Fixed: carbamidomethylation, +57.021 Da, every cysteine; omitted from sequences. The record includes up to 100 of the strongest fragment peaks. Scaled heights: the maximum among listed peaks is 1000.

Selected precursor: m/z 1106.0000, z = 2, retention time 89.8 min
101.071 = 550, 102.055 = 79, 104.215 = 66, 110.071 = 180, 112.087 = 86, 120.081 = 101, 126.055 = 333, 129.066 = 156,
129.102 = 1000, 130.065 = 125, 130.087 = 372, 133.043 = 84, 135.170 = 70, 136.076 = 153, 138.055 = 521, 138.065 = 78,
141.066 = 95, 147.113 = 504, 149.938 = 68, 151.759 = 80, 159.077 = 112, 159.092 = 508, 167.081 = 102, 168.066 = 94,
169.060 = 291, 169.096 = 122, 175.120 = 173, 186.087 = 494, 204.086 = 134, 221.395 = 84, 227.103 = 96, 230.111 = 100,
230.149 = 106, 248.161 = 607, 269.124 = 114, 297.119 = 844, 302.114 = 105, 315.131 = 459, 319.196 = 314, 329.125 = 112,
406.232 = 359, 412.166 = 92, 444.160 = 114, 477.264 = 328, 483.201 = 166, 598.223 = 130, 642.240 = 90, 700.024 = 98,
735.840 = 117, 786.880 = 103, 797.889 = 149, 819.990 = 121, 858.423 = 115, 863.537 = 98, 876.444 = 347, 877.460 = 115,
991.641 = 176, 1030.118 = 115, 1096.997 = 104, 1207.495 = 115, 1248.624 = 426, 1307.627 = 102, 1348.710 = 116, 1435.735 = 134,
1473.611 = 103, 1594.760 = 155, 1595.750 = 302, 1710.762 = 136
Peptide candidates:
1) EGQWDCSVCLVRNEASATK with an M+1 precursor	90%
Modified residues: only the fixed ones
Share of listed intensity explained: 65%
From protein: E3 SUMO-protein ligase RanBP2 (RANBP2, P49792)
Species: Homo sapiens
Fragment annotation:
y1-H2O+	129.102
b3-H2O+	297.119
y2+	248.161
imm(Q)	101.071
imm(W)	159.092
y1+	147.113
int GQ	186.087
b3+	315.131
y11+	1248.624
y1-NH3+	130.087
y4+	406.232
y8+	876.444
y5+	477.264
y3+	319.196
y14+ 13C	1595.750
b2-H2O+	169.060
b4-H2O+	483.201
y14+	1594.760
y14++	797.889
b5-H2O+	598.223
a2+	159.077
y2-H2O+	230.149
int WD	302.114
prec-NH3++	1096.997
b12-NH3+	1473.611
int ASA	230.111
imm(R-NH3)	112.087
imm(C(cam))	133.043
a1+	102.055

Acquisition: Sample organism: Homo sapiens. Sample conditions: material: peripheral blood mononuclear cells; treatment: inflammatory stimulation plus dexamethasone; extract: nuclear proteins; method: Q Exactive LC-MS/MS. Enzyme: trypsin. The spectra were recorded with HCD fragmentation.